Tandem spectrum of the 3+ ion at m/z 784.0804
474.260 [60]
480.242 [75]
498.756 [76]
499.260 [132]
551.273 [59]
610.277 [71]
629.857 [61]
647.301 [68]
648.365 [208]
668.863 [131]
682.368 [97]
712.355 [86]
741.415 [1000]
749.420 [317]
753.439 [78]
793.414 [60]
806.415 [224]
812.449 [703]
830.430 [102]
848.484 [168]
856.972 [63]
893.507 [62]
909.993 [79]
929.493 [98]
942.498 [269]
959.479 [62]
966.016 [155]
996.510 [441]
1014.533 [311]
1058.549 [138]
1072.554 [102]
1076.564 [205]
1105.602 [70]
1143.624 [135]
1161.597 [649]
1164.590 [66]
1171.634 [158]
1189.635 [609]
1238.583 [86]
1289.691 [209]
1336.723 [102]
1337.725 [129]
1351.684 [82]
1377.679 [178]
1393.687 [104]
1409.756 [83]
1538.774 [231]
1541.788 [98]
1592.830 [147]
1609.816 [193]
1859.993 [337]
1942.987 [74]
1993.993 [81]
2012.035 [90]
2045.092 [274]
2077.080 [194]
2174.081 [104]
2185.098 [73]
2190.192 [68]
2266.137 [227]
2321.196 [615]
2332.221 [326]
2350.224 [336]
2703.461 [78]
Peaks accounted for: 741.415 is y7, 812.449 is y8, 1014.533 is y9, 1161.597 is y10, 830.430 is b7, 929.493 is b8, 1076.564 is b9, 1189.635 is b10, 1336.723 is b11, 668.863 is b11++, 1538.774 is b12, 1609.816 is b13, 1993.993 is b17, 996.510 is y9-H2O, 498.756 is y9-H2O++, 499.260 is y9-NH3++, 1859.993 is y16-H2O, 1058.549 is b9-H2O, 1171.634 is b10-H2O, 1592.830 is b13-NH3, 2350.224 is p, 1337.725 is b11 13C
Putative peptide: ESKKEDLVFIFW[Oxidation]APESAPLK [weak, 40%]

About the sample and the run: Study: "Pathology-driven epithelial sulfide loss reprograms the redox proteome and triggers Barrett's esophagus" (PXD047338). Taxon: Homo sapiens. Experimental condition: material: esophageal biopsy. Peptides were generated by digestion with trypsin. MS/MS acquired on timsTOF Pro 2.